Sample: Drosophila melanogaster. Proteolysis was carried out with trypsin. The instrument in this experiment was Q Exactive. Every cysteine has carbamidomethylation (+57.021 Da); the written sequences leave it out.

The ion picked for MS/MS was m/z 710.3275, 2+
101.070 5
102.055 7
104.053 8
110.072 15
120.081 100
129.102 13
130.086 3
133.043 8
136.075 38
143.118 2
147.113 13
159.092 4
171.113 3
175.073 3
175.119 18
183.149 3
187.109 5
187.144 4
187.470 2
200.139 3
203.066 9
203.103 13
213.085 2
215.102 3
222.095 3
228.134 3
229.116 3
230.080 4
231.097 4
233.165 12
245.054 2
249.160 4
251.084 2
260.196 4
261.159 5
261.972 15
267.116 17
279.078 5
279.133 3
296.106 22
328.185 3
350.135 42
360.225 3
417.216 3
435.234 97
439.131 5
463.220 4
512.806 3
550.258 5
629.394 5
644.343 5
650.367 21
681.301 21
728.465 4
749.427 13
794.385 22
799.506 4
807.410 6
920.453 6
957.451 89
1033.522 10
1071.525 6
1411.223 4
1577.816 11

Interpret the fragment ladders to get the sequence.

Precursor at m/z 710.3275 and 2+, hence neutral mass 1418.640 Da.

From a start of water plus a proton (19.018), the y ions read from the C-terminal end:
y1 175.119: +156.101 = R
y3 435.234: +260.115 = a gap that may be L/I + M(+15.99), or P + Y (this step gives no order)
y4 550.258: +115.024 = D
y5 681.301: +131.043 = M
y6 794.385: +113.084 = L/I
y7 957.451: +163.066 = Y
From the final y ion to the whole peptide (MH+): 462.20 = a stretch that the mass alone does not identify

b ladder as read from the N-terminus, with a proton (1.007) as the base:
b2 203.066: +202.059 = a gap that may be A + M, or D + S (this step gives no order)
b3 350.135: +147.069 = F
b4 463.220: +113.085 = L/I

Reading, N- to C-terminus: [gap 202.059]FLYLMD[gap 260.115]R (unresolved stretches are given as masses). Leu and Ile weigh the same, so both are written L.

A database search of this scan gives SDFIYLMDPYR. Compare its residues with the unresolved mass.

202.059 = SD (calculated 202.059)
260.115 = PY (calculated 260.116)
Calculated mass 1418.654 Da; observed 1418.640 Da.

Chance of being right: 90%
Fragment assignments: [(104.05, "imm. M"), (120.08, "imm. F"), (136.08, "imm. Y"), (175.07, "a2"), (175.12, "y1"), (203.07, "b2"), (213.09, "internal-DP"), (233.17, "internal-FI-CO"), (261.16, "internal-FI"), (350.14, "b3"), (435.23, "y3"), (463.22, "b4"), (550.26, "y4"), (681.30, "y5"), (794.39, "y6"), (957.45, "y7")]